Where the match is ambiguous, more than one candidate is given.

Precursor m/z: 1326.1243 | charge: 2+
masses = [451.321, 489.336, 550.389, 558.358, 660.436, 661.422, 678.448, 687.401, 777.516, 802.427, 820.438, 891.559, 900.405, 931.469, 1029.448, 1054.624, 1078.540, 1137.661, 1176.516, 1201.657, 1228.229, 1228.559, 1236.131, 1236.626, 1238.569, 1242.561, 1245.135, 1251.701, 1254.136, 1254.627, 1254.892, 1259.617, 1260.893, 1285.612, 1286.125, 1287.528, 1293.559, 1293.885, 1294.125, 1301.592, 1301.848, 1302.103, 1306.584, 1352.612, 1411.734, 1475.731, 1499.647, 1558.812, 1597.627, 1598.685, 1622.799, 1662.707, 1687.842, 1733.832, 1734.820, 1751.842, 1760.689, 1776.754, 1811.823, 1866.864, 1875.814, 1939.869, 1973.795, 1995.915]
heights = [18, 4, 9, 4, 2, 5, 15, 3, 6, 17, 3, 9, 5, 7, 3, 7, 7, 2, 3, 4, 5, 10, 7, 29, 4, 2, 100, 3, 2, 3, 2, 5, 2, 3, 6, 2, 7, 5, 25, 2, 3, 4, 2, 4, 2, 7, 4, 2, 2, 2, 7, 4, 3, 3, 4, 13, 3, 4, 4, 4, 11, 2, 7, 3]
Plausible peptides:
- (+304.21)-AIS(+79.97)EDEFC(+57.02)NM(+15.99)YNVQVK(+304.21) [99%]
Calculated monoisotopic mass: 2650.2305 Da
Precursor mass error: +1.3 ppm
Bond coverage: 13 of 15
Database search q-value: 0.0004
Protein: Double-strand break repair protein MRE11 (PF3D7_0107800, A0A143ZUM0)
Residues: 455-470
Observed mass: 2650.234 Da
Order not shown by the fragments: A1-I2, C8-N9
Peak annotations:
y1	451.321
b2	489.336
y2	550.389
b3-H3PO4	558.358
y3-H2O	660.436
y3-NH3	661.422
y3	678.448
b4-H3PO4	687.401
y4	777.516
b5-H3PO4	802.427
y5	891.559
b5	900.405
b6-H3PO4	931.469
b6	1029.448
y6	1054.624
b7-H3PO4	1078.540
y7-CH4SO	1137.661
b7	1176.516
y7	1201.657
b8-H3PO4	1238.569
y8-CH4SO	1251.701
precursor-CH4SO++	1294.125
b9-H3PO4	1352.612
y9-CH4SO	1411.734
y9	1475.731
b10-H3PO4	1499.647
y10-CH4SO	1558.812
b10	1597.627
y10	1622.799
b11-H3PO4	1662.707
y11-CH4SO	1687.842
y11-H2O	1733.832
y11-NH3	1734.820
y11	1751.842
b11	1760.689
b12-H3PO4	1776.754
y12	1866.864
b13-H3PO4	1875.814
b13	1973.795
y13	1995.915

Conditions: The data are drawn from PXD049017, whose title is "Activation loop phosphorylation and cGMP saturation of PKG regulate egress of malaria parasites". Sample species: Plasmodium falciparum 3D7. Recorded for this sample: strain: 3D7; material: schizonts; treatment: compound 2 for 2 h then washout for 15 min; extract: phosphopeptides (SMOAC TiO2 and Fe-NTA), high pH reversed-phase fraction; tmt mix: PKG-GFP control, pkg T695A and pkg T695E lines (rapamycin treated), 3 biological x 2 technical replicates; fraction: 4. The peptides result from digestion with trypsin. Fragmentation by CID; spectra measured on Orbitrap Eclipse.